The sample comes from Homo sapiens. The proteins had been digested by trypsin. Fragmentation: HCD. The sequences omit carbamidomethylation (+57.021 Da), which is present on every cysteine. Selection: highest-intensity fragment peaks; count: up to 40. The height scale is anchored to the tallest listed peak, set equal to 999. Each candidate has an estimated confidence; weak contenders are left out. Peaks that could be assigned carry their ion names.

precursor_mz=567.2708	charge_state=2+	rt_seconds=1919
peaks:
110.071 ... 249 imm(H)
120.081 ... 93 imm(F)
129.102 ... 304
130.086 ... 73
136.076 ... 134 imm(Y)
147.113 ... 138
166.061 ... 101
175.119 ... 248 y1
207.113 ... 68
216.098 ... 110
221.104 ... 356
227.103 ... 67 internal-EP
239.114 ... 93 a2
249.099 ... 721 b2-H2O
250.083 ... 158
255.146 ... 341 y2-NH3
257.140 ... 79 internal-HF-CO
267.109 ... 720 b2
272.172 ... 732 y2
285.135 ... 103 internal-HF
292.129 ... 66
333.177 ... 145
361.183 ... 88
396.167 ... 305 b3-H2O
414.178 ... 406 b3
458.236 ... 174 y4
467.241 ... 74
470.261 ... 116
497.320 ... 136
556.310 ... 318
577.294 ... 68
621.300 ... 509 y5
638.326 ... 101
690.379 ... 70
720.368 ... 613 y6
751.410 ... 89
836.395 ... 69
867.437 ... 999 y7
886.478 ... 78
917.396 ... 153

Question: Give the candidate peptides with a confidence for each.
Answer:
1. EHFVYGEPR	99%

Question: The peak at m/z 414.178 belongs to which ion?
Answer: mz=414.178; ion=b3; description=the first 3 residues (EHF), charge 1+

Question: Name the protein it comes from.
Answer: Melanoma-associated antigen C2 (MAGEC2, Q9UBF1), residues 263 to 271.

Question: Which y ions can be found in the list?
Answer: y1, y2, y4, y5, y6 and y7.